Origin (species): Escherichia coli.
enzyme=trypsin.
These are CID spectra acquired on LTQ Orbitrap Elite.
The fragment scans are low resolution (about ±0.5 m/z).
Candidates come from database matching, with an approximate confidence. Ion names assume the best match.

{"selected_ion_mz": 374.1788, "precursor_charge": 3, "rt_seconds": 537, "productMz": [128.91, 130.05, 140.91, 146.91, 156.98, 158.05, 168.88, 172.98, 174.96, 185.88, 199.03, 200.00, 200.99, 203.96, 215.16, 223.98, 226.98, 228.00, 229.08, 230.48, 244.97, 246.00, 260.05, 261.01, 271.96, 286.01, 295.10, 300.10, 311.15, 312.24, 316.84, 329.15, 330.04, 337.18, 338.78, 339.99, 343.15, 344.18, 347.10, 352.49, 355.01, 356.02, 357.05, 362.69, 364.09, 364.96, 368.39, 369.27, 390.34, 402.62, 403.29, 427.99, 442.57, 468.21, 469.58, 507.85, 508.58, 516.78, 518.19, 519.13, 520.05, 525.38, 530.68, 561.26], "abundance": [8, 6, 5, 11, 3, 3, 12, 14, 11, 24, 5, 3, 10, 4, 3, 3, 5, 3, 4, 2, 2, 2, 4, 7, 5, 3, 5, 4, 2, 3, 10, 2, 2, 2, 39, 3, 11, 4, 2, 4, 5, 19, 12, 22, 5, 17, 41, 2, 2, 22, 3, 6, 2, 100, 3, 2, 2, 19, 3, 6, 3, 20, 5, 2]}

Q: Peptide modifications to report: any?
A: No, nothing to report.

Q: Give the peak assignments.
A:
y1	174.96
y5²⁺	338.78
y6²⁺	402.62
y7²⁺	468.21
y8²⁺	525.38
b2	185.88
b3	316.84
b2-NH3	168.88
p-H2O³⁺	368.39

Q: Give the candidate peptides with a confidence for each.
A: {"ANMQSERER": "very high"}

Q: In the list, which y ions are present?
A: y1, y5, y6, y7 and y8.

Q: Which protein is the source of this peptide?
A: NADH-quinone oxidoreductase subunit B (nuoB, P0AFC9), residues 195 to 203.